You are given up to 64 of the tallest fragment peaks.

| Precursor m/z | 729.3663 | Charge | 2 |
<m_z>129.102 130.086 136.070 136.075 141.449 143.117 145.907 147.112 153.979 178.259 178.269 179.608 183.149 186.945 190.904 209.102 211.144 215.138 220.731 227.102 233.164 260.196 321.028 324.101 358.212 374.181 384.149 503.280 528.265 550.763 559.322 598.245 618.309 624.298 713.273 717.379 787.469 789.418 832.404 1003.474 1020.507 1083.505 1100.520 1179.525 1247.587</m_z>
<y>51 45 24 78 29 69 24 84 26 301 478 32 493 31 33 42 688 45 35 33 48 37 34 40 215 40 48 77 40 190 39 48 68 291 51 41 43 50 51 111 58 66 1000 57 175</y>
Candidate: PLFPGNDVDDQLK (secure, 99%)
Elemental formula: C65H100N16O22
Precursor error: -1.2 ppm
Explained intensity: 67%
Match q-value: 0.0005
Observed mass: 1456.718 Da
Interpreted peaks:
y1: 147.112
y2: 260.196
y4: 503.280
y5: 618.309
y6: 717.379
y7: 832.404
y9: 1003.474
y10: 1100.520
y10++: 550.763
y11: 1247.587
y11++: 624.298
b2: 211.144
b3: 358.212
y1-H2O: 129.102
y1-NH3: 130.086
a2: 183.149
int PGND: 384.149
int PGNDVD: 598.245

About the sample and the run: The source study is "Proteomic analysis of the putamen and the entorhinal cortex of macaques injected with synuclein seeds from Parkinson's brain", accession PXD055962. Cleaved with trypsin. Acquisition details: instrument Orbitrap Fusion Lumos, fragmentation HCD.